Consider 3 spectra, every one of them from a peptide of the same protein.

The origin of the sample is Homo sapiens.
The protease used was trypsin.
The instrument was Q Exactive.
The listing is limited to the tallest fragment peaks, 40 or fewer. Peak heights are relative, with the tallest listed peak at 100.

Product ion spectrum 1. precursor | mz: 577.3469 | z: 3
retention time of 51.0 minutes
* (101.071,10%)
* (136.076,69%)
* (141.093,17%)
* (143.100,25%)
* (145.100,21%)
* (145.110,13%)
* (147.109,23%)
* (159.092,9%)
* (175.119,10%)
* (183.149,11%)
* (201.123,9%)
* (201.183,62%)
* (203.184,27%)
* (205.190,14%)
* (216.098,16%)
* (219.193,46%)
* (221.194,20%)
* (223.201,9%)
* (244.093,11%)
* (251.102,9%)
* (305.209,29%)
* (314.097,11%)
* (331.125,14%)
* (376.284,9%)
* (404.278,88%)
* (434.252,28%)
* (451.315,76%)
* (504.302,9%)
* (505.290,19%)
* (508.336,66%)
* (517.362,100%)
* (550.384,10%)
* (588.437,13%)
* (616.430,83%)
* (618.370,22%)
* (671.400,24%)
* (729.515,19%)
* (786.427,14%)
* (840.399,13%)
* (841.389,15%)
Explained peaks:
451.32 y1
508.34 y2
671.40 y3
786.43 y4
404.28 b1
517.36 b2
616.43 b3
729.52 b4
376.28 a1
588.44 a3
201.12 LS internal
216.10 SQ internal
244.09 QD internal
331.13 SQD internal
101.07 Q immonium
136.08 Y immonium
305.21 cleaved tag
Proposed sequence: (+304.21)-VLVLSQDYGK(+304.21), probability 99%

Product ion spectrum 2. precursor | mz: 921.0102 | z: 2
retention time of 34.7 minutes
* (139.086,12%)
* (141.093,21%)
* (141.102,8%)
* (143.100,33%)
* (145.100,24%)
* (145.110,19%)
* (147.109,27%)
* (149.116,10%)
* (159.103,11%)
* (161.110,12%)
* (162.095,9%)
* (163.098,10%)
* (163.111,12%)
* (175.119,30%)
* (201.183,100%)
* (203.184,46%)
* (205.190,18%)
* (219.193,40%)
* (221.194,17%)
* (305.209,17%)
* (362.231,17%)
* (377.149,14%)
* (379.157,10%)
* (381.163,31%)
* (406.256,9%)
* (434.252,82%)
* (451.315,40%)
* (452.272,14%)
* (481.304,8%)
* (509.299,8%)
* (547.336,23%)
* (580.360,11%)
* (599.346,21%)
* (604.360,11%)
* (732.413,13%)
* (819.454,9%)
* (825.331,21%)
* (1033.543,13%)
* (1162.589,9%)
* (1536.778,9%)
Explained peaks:
451.32 y1
580.36 y2
434.25 b1
547.34 b2
604.36 b3
732.41 b4
819.45 b5
1033.54 b7
1162.59 b8
406.26 a1
Proposed sequence: (+304.21)-EIGQSVDEVEK(+304.21), probability 99%

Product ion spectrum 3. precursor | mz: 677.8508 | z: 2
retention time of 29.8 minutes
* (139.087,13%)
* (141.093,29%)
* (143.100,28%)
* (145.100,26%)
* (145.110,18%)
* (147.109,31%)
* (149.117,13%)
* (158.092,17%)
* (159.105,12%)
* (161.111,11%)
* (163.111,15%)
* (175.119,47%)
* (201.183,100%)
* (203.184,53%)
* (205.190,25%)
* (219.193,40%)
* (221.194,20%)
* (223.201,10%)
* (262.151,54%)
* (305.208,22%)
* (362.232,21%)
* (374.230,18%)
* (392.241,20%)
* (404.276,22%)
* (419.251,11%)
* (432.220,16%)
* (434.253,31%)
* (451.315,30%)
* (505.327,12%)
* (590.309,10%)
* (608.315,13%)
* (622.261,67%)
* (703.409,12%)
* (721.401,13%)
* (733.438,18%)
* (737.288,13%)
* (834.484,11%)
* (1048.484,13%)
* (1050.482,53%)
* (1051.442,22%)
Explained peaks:
175.12 y1
262.15 y2
622.26 y5
737.29 y6
392.24 b1
505.33 b2
733.44 b4
158.09 y1-NH3
Proposed sequence: (+304.21)-SLLDAC(+57.02)ESR, probability 99%

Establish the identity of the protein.
Spectrin beta chain, non-erythrocytic 1 (SPTBN1, Q01082).